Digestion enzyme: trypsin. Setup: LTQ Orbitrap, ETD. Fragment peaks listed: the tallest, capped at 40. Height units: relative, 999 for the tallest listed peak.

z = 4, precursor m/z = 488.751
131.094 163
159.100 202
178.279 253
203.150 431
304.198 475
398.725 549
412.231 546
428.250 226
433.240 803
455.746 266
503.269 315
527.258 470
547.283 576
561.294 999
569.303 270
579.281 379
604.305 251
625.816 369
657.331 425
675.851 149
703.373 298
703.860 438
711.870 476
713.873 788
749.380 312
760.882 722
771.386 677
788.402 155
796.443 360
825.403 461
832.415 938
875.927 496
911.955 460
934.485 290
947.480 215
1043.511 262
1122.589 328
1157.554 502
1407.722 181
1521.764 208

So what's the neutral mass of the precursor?
Result 1950.975 Da; calc: (m/z − 1.00728) × 4.

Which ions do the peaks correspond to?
{"y4": 428.25, "z1": 131.09, "z4": 412.23, "z5": 527.26, "z7": 796.44, "z7^2+": 398.73, "z8^2+": 455.75, "z10^2+": 561.29, "z11^2+": 625.82, "z13^2+": 703.86, "z14^2+": 760.88, "z15^2+": 825.40, "z16^2+": 875.93, "c2": 203.15, "c3": 304.20, "c4": 433.24, "c5": 547.28, "c6": 604.31, "c7": 703.37, "c8": 832.42, "c10": 1043.51, "c11": 1157.55, "c11^2+": 579.28, "c12^2+": 657.33, "c13^2+": 713.87, "c14^2+": 771.39, "c17^2+": 911.96, "z10+1": 1122.59, "z13+1": 1407.72, "z14+1": 1521.76}

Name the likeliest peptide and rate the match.
KGTENGVENPNRIDSPPK
Reliability: confident, 99%
Lower-ranked matches: none close